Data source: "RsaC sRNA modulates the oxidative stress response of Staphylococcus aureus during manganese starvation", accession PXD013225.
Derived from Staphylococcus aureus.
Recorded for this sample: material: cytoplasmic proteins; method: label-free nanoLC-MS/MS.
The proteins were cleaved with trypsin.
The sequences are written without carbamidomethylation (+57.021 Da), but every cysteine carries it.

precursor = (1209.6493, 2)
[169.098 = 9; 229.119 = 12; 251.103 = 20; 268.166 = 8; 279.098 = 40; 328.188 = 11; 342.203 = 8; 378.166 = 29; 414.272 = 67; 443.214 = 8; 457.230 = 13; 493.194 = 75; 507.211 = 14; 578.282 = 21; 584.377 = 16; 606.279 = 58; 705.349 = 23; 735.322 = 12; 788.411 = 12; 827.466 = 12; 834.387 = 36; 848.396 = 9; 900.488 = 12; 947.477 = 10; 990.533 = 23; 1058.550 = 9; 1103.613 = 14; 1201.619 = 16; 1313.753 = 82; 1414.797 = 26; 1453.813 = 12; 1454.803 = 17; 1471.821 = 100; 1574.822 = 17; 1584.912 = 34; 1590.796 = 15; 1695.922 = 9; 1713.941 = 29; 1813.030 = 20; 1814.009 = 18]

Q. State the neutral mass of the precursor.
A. 2417.284 Da, obtained as 2 × (m/z − 1.00728).

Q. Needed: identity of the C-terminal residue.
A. Residue: lysine (K).

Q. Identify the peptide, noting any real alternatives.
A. DYVDIVEIGTPIIYNEGLPAVK (prob. 0.99)

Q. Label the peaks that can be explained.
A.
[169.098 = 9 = internal PA; 229.119 = 12 = internal DI; 251.103 = 20 = a(2); 268.166 = 8 = internal GLP; 279.098 = 40 = b(2); 328.188 = 11 = internal VDI; 342.203 = 8 = internal IVE; 378.166 = 29 = b(3); 414.272 = 67 = y(4); 443.214 = 8 = unassigned; 457.230 = 13 = internal DIVE; 493.194 = 75 = b(4); 507.211 = 14 = unassigned; 578.282 = 21 = a(5); 584.377 = 16 = y(6); 606.279 = 58 = b(5); 705.349 = 23 = b(6); 735.322 = 12 = unassigned; 788.411 = 12 = unassigned; 827.466 = 12 = y(8); 834.387 = 36 = b(7); 848.396 = 9 = unassigned; 900.488 = 12 = unassigned; 947.477 = 10 = b(8); 990.533 = 23 = y(9); 1058.550 = 9 = unassigned; 1103.613 = 14 = y(10); 1201.619 = 16 = unassigned; 1313.753 = 82 = y(12); 1414.797 = 26 = y(13); 1453.813 = 12 = y(14)-H2O; 1454.803 = 17 = y(14)-NH3; 1471.821 = 100 = y(14); 1574.822 = 17 = unassigned; 1584.912 = 34 = y(15); 1590.796 = 15 = unassigned; 1695.922 = 9 = y(16)-H2O; 1713.941 = 29 = y(16); 1813.030 = 20 = y(17); 1814.009 = 18 = unassigned]

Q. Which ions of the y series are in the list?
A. y4, y6, y8, y9, y10, y12, y13, y14, y15, y16 and y17.